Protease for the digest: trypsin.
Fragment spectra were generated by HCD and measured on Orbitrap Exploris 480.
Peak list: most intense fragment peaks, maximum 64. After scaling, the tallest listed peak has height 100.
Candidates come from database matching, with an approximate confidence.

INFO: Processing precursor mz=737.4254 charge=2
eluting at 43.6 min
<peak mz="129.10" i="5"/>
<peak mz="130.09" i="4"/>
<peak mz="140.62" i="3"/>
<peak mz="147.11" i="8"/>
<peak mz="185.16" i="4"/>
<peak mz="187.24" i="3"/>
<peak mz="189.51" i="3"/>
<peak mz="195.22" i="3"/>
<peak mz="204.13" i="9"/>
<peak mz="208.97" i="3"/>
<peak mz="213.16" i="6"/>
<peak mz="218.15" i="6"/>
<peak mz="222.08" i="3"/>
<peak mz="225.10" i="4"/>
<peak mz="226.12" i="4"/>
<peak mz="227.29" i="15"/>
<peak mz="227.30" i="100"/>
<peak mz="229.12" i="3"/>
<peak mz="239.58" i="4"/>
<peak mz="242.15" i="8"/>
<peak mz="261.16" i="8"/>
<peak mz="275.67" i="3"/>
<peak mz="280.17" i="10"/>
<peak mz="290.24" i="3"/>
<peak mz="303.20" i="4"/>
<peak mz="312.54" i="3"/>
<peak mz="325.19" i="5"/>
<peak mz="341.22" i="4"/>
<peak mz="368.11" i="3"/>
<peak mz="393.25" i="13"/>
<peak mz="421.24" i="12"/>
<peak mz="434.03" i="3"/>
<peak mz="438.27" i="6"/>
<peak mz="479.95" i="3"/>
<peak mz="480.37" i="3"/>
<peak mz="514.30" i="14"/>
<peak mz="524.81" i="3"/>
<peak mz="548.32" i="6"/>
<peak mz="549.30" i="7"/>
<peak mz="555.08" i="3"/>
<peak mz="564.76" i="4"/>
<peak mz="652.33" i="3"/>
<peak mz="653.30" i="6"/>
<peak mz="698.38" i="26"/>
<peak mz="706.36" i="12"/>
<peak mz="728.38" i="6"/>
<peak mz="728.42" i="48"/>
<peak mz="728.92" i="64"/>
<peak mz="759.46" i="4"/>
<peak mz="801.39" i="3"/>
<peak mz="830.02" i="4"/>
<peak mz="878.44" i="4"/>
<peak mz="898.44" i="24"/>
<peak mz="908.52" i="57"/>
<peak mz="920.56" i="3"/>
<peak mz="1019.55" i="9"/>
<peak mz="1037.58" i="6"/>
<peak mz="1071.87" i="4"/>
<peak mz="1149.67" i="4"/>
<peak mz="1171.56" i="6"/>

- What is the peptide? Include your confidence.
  {"QPVLQPLPSPGVGGK": "99%"}

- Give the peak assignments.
  y1 (147.11), y2 (204.13), y3 (261.16), y6 (514.30), y8 (698.38), y10 (908.52), y12 (1149.67), b2 (226.12), b3 (325.19), b4 (438.27), y1-H2O (129.10), y1-NH3 (130.09), y11-NH3 (1019.55), b4-NH3 (421.24), b5-H2O (548.32), b5-NH3 (549.30), parent-H2O 2+ (728.42), internal-VL-CO (185.16), internal-VL (213.16), internal-LQ (242.15), internal-VLQ (341.22), parent-H2O 2+ isotope (728.92)

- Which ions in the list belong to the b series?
  b2, b3 and b4.

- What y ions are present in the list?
  y1, y2, y3, y6, y8, y10 and y12.